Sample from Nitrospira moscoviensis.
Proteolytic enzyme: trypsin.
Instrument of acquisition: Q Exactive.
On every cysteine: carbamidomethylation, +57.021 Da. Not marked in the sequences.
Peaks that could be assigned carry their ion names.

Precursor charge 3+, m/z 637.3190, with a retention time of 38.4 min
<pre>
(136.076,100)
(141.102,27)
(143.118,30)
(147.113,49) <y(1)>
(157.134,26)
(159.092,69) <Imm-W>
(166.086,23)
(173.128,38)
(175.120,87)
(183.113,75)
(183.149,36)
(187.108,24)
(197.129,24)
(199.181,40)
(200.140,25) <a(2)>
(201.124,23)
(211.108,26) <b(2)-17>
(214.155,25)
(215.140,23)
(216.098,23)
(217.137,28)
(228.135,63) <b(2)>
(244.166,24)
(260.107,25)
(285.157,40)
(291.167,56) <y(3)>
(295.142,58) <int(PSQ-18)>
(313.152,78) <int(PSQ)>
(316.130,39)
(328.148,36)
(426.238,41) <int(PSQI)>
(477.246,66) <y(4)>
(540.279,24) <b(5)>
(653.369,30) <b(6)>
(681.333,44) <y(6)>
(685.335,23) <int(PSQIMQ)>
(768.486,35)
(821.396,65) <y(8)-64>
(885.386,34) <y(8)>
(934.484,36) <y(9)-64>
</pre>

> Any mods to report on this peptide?
Yes (oxidation on M11).

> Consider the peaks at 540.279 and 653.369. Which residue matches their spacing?
The gap comes to 113.090. The residue that fits is leucine or isoleucine (L/I), residue mass 113.084.

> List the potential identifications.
{"LNPSQIMQLGM(+15.99)GFWGSK": "high, 90%", "LNPSQIM(+15.99)QLGMGFWGSK": "very low, 5%"}
The doubt is over which residue is modified.

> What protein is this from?
Tetracenomycin polyketide synthesis 8-O-methyl transferase TcmO (tcmO, A0A0K2GC41), residues 6 to 22.